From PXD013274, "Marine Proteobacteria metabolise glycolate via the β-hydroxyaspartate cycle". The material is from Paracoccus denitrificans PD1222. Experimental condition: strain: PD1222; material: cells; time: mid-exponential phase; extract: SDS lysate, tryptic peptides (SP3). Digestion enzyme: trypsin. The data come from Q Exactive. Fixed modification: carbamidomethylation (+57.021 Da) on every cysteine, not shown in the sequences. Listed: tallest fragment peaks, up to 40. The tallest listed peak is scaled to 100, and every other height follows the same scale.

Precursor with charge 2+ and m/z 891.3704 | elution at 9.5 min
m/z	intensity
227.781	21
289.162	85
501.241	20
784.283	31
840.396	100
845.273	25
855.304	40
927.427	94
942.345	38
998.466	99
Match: ADTDDEHASPQNPDNR [fairly high, 90%]
Theoretical neutral mass: 1780.7248 Da
Precursor mass error: +0.8 ppm
Share of listed intensity explained: 86%
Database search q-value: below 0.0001
Organism: Paracoccus denitrificans
Precursor neutral mass: 1780.726 Da
Residues the ladder does not order: A1-H7, P10-N12, P13-D14, N15-R16
Marked peaks: y2 (289.162) | y4 (501.241) | y7 (840.396) | b8 (855.304) | y8 (927.427) | b9 (942.345) | y9 (998.466)